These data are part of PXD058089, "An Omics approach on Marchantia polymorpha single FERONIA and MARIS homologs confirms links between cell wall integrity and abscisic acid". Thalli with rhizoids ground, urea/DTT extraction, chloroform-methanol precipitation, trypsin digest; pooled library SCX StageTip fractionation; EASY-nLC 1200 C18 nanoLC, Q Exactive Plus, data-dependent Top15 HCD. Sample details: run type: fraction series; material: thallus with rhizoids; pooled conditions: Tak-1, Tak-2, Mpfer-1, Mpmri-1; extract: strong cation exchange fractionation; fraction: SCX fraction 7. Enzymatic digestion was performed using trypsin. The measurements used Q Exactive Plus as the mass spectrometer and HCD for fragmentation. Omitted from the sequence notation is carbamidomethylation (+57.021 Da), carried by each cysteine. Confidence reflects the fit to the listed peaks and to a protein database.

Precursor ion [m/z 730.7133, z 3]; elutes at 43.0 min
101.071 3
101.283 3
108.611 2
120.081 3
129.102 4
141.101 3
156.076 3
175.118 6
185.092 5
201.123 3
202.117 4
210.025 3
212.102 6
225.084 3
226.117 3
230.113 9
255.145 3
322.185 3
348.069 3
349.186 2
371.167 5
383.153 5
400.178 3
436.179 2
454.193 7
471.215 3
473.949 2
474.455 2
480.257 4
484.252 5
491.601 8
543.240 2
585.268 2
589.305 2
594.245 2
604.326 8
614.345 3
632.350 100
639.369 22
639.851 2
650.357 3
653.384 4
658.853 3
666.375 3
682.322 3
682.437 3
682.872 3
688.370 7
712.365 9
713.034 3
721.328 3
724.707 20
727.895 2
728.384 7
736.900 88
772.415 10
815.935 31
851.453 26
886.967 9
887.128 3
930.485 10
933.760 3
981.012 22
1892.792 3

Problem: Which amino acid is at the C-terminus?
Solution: Arginine, written R.

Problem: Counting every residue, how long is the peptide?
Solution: Residue count: 23.

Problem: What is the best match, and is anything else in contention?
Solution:
#1 QTTSAASAPPAPGGAPIESRPAR - very high, 99%

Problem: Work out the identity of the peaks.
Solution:
175.118 y1
604.326 y12²⁺
639.851 y13²⁺
688.370 y14²⁺
736.900 y15²⁺
772.415 y16²⁺
815.935 y17²⁺
851.453 y18²⁺
886.967 y19²⁺
930.485 y20²⁺
981.012 y21²⁺
230.113 b2
349.186 y6-H2O²⁺
727.895 y15-H2O²⁺
728.384 y15-NH3²⁺
212.102 b2-H2O
400.178 b4-H2O
471.215 b5-H2O
543.240 b6-NH3
101.071 a1
202.117 a2
724.707 parent-H2O³⁺
226.117 internal APG